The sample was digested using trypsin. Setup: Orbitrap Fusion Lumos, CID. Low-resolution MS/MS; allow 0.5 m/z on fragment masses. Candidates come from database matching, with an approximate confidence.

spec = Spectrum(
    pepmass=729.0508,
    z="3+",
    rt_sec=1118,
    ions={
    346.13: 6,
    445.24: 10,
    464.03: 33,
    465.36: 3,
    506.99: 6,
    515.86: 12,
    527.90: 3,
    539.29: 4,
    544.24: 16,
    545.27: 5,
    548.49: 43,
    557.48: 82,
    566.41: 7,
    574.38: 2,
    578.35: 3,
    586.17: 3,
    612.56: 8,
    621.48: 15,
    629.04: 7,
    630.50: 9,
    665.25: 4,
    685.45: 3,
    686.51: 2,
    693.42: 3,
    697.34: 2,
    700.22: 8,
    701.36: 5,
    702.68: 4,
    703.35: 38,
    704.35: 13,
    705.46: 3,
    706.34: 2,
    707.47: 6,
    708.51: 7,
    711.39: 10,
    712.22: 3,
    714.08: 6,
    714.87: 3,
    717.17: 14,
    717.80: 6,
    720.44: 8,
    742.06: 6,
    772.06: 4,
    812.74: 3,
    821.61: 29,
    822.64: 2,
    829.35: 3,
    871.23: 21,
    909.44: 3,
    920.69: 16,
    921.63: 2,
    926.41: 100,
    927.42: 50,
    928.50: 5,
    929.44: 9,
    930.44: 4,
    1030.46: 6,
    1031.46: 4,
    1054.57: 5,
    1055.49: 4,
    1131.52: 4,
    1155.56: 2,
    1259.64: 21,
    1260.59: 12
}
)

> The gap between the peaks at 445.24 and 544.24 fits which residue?
The peaks are 99.00 apart, matching valine (V) with residue mass 99.07.

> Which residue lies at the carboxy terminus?
Residue: arginine (R).

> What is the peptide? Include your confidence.
[TMT6plex]-AATTEPETTQPEGVVVNGR
Confidence in the match: near certain
Other possibilities: none in contention

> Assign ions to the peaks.
y9 926.41 | b9-18(2+) 557.48 | y9 isotope 927.42 | b5 703.35 | y9(2+) 464.03 | b14(2+) 821.61 | b10 1259.64 | b15(2+) 871.23 | y5 544.24 | b16(2+) 920.69 | b10-18(2+) 621.48 | b5 isotope 704.35 | b8(2+) 515.86 | b10 isotope 1260.59 | y4 445.24 | b10(2+) 630.50 | b7 929.44 | y12(2+) 629.04 | b9(2+) 566.41 | y3 346.13 | b8 1030.46 | y14(2+) 742.06 | y10 1054.57 | y5 isotope 545.27 | b8 isotope 1031.46 | b7 isotope 930.44 | y10 isotope 1055.49 | b9 1131.52 | y10(2+) 527.90 | y13(2+) 693.42 | y11(2+) 578.35 | y8 829.35 | y9-17 909.44 | y11 1155.56 | b4 574.38

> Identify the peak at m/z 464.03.
You are looking at y9(2+) at m/z 464.03, which corresponds to the last 9 residues (PEGVVVNGR), charge 2+.